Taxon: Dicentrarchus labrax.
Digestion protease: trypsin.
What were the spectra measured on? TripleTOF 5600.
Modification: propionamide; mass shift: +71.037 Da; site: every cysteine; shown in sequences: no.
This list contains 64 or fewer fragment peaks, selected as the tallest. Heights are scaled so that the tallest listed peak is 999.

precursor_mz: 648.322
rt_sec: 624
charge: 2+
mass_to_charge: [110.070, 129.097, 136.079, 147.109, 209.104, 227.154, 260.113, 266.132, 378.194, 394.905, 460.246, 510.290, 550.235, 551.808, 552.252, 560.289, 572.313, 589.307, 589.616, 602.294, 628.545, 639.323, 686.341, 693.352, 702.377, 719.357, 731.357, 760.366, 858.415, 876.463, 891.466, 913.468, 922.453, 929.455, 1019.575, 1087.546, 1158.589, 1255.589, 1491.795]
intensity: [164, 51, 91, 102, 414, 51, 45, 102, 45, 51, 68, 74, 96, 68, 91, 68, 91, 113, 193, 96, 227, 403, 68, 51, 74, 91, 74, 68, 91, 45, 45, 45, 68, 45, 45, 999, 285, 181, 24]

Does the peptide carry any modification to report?
None.

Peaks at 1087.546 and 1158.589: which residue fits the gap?
That is a gap of 71.043, so it matches alanine (A) (residue mass 71.037).

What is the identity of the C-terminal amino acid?
Lysine, i.e. K.

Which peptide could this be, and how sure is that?
HASSVQTFAGYK - very strong

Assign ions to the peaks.
110.07 -> Imm-H; 209.10 -> b_2+; 639.32 -> prec-H2O++; 686.34 -> y_6+; 858.42 -> b_8+; 913.47 -> y_8+; 929.46 -> b_9+; 1087.55 -> y_10+; 1158.59 -> y_11+

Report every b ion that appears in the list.
b2, b8 and b9.

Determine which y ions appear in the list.
y6, y8, y10 and y11.

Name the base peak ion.
Assignment for m/z 1087.546: y_10+, i.e. the last 10 residues (SSVQTFAGYK), charge 1+.